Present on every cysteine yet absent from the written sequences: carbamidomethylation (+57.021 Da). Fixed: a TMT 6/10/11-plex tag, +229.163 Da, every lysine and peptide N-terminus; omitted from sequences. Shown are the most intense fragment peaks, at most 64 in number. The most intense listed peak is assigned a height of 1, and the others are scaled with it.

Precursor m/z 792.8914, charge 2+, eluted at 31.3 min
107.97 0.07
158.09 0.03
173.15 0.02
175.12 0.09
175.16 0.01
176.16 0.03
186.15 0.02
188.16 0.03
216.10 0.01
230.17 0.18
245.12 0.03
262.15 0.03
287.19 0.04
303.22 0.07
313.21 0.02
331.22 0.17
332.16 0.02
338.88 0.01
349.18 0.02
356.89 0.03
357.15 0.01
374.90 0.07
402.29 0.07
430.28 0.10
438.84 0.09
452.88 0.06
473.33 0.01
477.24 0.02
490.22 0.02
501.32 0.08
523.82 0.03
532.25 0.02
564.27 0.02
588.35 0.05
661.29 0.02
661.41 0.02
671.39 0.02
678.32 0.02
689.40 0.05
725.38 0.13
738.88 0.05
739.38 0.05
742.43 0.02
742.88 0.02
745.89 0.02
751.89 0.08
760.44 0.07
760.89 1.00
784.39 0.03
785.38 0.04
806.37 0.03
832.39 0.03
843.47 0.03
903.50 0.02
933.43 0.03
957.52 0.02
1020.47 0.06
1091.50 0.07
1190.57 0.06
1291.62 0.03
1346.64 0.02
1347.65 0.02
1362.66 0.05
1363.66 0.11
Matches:
  TVASTAM(ox)NSQSSR - 99%
PTMs: oxidation on M7; Molecular formula: C59[13C]4H110N19[15N]O25S; Monoisotopic mass: 1583.7776 Da; Error: -5.9 ppm; Intensity explained: 67%; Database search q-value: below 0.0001; Species: Mus musculus; Precursor neutral mass: 1583.768 Da; Residues whose order the peaks leave open: none
Peaks accounted for:
mz,ion
158.09,y1-NH3
175.12,y1
230.17,cleaved tag
245.12,y2-NH3
262.15,y2
303.22,a1
331.22,b1
332.16,y3-NH3
349.18,y3
402.29,a2
430.28,b2
473.33,a3
477.24,y4
501.32,b3
564.27,y5
588.35,b4
661.29,y6-NH3
661.41,a5
671.39,b5-H2O
678.32,y6
689.40,b5
742.43,b6-H2O
760.44,b6
760.89,p-CH4SO^2
784.39,p-NH3^2
832.39,y8-CH4SO
843.47,b7-CH4SO
933.43,y9-CH4SO
957.52,b8-CH4SO
1020.47,y10-CH4SO
1091.50,y11-CH4SO
1190.57,y12-CH4SO

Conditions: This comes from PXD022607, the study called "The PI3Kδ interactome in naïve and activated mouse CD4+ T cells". Organism(s): Mus musculus. The sample: material: CD4+ T cell blasts; extract: streptavidin affinity purification; mixed: p110δ-AviTag vs control pull-down, unstimulated vs TCR-stimulated. Proteins were proteolysed with trypsin. Instrument and fragmentation method: Q Exactive Plus, HCD.